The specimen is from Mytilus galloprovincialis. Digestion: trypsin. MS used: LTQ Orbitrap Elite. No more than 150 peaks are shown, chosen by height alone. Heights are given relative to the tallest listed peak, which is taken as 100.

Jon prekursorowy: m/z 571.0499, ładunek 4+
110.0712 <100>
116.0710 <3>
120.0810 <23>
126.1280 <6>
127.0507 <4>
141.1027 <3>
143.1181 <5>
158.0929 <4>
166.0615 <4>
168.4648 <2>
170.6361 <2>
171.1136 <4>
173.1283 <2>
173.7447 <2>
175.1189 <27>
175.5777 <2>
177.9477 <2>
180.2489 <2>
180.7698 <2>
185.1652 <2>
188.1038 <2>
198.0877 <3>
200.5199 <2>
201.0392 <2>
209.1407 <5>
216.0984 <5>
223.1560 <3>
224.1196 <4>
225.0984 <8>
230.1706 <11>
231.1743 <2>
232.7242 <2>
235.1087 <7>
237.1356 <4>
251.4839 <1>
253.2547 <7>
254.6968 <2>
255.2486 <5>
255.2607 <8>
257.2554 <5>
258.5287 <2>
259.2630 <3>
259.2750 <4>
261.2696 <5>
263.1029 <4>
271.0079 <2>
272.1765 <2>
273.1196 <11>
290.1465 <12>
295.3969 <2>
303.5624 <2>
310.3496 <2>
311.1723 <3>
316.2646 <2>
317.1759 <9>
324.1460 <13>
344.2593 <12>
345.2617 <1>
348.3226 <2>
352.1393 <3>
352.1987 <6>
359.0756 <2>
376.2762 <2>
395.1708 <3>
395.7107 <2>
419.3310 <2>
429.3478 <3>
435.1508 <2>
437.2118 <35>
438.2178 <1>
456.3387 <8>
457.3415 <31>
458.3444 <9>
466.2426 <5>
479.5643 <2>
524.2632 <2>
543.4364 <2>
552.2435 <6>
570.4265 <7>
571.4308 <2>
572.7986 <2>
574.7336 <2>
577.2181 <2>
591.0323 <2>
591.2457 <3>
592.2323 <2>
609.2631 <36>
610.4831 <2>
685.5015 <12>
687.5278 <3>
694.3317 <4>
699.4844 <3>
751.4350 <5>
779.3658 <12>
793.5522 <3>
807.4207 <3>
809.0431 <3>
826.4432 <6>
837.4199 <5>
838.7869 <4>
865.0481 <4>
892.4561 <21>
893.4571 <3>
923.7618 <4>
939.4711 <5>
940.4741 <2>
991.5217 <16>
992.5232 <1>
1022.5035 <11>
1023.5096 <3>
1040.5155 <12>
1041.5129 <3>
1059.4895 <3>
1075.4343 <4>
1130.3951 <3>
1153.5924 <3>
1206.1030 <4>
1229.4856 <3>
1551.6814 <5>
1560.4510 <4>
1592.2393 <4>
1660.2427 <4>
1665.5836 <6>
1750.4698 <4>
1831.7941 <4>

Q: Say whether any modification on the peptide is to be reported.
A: No modifications to list.

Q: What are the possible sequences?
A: IWHSTSLNTLHVIGIGDFDR [confident]

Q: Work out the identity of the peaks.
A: 110.07 = imm(H), 609.26 = y5, 437.21 = y3, 175.12 = y1, 120.08 = imm(F), 892.46 = y8, 991.52 = y9, 324.15 = internal-WH, 779.37 = y7, 290.15 = y2, 1040.52 = b9, 1022.50 = b9-18, 273.12 = y2-17, 225.10 = internal-HS, 235.11 = internal-DF-28, 126.13 = reporter ion, 352.20 = internal-TLH, 552.24 = y4, 143.12 = internal-IG-28, 466.24 = internal-NTLH, 216.10 = internal-NT, 939.47 = b8, 209.14 = internal-HV-28, 237.14 = internal-HV, 694.33 = b6-18, 171.11 = internal-IG, 263.10 = internal-DF, 158.09 = y1-17, 1153.59 = b10, 198.09 = internal-NT-18, 1023.51 = b9-18 iso1, 1041.51 = b9 iso1, 591.25 = y5-18, 893.46 = y8 iso1, 807.42 = b7-18, 435.15 = internal-GDFD, 524.26 = b4, 272.18 = a2, 592.23 = y5-17, 188.10 = internal-NT-28, 940.47 = b8 iso1, 992.52 = y9 iso1, 438.22 = y3 iso1

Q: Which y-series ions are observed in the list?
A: y1, y2, y3, y4, y5, y7, y8 and y9.

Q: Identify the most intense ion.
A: m/z 110.0712 is due to imm(H), that is, the immonium ion of histidine.

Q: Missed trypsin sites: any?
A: No, none.